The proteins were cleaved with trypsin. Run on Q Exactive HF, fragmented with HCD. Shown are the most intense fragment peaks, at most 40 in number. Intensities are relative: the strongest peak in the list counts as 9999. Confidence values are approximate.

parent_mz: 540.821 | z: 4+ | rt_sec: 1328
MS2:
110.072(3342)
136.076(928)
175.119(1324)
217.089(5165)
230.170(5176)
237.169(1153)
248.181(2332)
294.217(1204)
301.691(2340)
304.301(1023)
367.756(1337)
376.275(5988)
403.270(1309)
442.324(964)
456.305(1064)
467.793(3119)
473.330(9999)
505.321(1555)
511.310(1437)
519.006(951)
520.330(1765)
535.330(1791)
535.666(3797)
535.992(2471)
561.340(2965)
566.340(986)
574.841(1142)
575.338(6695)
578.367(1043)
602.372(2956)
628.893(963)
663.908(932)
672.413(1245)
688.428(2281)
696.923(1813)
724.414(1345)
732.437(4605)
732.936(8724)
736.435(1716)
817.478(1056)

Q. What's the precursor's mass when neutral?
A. From (m/z − 1.00728) × 4 we get 2159.255 Da.

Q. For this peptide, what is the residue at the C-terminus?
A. Lysine (K)

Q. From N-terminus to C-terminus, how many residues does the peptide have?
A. Residue count: 15.

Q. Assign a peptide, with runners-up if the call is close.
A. [TMT6plex]-K[TMT6plex]QQLAAGTSAGSPEK[TMT6plex] (high, 99%)

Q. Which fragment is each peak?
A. 376.275 [y1]; 230.170 [whole tag]; 602.372 [y3]; 301.691 [y3^2]; 736.435 [b11^2]; 505.321 [y2]; 672.413 [b9^2]; 294.217 [b1^2]; 578.367 [b7^2]; 628.893 [b8^2]

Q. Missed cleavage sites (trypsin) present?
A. 1, on the C-terminal side of K1.

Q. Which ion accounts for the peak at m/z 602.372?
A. m/z 602.372 is labelled y3, which refers to the last 3 residues (PEK), charge 1+.